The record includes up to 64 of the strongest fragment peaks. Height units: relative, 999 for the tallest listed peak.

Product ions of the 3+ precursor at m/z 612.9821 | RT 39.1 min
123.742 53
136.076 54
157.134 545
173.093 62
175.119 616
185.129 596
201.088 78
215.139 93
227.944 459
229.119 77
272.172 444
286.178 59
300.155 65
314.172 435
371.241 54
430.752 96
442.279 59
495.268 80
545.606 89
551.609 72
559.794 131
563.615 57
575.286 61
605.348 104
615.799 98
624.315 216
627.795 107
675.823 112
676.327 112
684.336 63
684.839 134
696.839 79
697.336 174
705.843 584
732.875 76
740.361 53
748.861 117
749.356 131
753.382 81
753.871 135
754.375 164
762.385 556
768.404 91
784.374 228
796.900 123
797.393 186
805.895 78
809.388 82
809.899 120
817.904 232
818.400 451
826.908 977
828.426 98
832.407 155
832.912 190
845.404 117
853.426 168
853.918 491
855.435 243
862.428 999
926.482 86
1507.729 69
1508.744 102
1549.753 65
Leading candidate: IAELYEEEMRELRR (99%)
Modified residues: none
Calculated mass: 1835.9200 Da
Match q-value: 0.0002
Neutral mass: 1835.924 Da
Order not fixed by the main ion series: M9-L12
Peak annotations: Imm-Y (136.076) | a2 (157.134) | internal AE-28 (173.093) | y1 (175.119) | b2 (185.129) | internal AE (201.088) | a3 (286.178) | b3 (314.172) | y6(2+) (430.752) | y7(2+) (495.268) | y12(3+) (551.609) | y8(2+) (559.794) | y13(3+) (575.286) | y9-17(2+) (615.799) | y9(2+) (624.315) | y10-18(2+) (696.839) | y10-17(2+) (697.336) | y10(2+) (705.843) | y11-18(2+) (753.382) | b12(2+) (753.871) | b12(2+)+i (754.375) | y11(2+) (762.385) | y12-18(2+) (817.904) | y12-17(2+) (818.400) | y12(2+) (826.908) | y13-18(2+) (853.426) | y13-17(2+) (853.918) | y13(2+) (862.428)

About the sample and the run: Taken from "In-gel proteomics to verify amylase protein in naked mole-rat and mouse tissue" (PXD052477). Species listed for the study: Mus musculus and Heterocephalus glaber. Experimental condition: extract: in-gel tryptic digest. Peptides were generated by digestion with trypsin. Note that the data were acquired on Orbitrap Exploris 480 with HCD fragmentation.